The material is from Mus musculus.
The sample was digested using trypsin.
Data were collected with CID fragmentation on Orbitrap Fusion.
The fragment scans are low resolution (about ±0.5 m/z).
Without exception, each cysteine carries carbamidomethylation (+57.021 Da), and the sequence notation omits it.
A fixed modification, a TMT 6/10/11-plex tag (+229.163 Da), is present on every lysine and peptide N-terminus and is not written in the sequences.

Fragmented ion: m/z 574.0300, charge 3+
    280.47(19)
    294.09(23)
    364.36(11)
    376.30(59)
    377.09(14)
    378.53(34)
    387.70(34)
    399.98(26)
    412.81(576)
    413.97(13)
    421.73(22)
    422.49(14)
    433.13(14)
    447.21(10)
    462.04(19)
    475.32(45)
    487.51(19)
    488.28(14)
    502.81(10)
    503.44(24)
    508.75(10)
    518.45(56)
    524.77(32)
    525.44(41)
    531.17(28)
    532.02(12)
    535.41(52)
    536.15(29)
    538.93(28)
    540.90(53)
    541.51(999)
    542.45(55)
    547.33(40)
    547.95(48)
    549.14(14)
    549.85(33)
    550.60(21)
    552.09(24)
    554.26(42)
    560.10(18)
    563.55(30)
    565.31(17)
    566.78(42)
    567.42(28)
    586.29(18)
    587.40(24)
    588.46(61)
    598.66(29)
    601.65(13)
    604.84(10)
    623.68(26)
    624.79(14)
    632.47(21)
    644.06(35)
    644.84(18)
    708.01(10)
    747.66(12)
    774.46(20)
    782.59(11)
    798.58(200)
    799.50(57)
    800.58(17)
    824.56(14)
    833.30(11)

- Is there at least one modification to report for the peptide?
  Yes, modified as follows: phosphorylation on S4.

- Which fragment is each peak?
  376.30 -> y1+ +K, 475.32 -> y2+ +V, 588.46 -> y3+ +I, 798.58 -> y5+ +PL, 399.98 -> y5++, 587.40 -> b1+ +K, 412.81 -> b4-H3PO4++, 541.51 -> precursor-H3PO4+++, 799.50 -> y5+ isotope

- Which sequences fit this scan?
  KPAS[+79.9663]PLIVK [99%]

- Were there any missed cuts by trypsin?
  There are none.

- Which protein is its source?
  G protein-regulated inducer of neurite outgrowth 3 (Gprin3, Q8BWS5), residues 528 to 536.

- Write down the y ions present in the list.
  y1, y2, y3 and y5.